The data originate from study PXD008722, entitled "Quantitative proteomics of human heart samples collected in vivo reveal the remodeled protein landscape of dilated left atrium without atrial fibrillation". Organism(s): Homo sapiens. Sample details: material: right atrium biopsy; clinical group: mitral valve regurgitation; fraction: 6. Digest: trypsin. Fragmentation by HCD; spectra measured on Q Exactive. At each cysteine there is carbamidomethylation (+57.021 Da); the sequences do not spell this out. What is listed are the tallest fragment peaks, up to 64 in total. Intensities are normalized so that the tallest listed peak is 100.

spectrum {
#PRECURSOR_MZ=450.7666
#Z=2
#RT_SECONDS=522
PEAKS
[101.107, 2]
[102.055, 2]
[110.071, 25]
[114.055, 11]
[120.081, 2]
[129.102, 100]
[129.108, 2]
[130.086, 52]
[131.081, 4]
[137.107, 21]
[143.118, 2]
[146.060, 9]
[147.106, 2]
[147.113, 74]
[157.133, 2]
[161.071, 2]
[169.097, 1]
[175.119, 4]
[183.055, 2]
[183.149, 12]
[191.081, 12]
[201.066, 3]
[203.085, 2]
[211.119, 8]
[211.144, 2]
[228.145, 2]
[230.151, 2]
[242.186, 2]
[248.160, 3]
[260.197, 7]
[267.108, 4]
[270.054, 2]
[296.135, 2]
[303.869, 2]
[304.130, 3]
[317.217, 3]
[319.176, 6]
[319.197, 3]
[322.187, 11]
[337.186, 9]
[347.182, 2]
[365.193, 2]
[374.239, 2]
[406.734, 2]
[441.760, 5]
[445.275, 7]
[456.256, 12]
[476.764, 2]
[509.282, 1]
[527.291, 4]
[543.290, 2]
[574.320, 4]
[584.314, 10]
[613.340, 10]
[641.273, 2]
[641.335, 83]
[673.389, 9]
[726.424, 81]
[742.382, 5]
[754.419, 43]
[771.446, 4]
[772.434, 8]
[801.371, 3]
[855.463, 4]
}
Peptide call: ARVEAGGLK
Match probability: 99%
Close rivals: none
Formula: C38H69N13O12; Precursor error: -0.2 ppm; Explained intensity: 73%; Bond coverage: 7 of 8; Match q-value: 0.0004; Observed mass: 899.519 Da; Order taken from the database: A1-R2
Annotated peaks: 101.107 = K immonium; 102.055 = E immonium; 129.102 = y1-H2O; 130.086 = y1-NH3; 147.113 = y1; 211.119 = b2-NH3; 228.145 = b2; 242.186 = y2-H2O; 260.197 = y2; 317.217 = y3; 374.239 = y4; 406.734 = y8-NH3²⁺; 441.760 = precursor-H2O²⁺; 445.275 = y5; 456.256 = b4; 509.282 = b5-H2O; 527.291 = b5; 574.320 = y6; 584.314 = b6; 613.340 = a7; 641.335 = b7; 673.389 = y7; 726.424 = a8; 754.419 = b8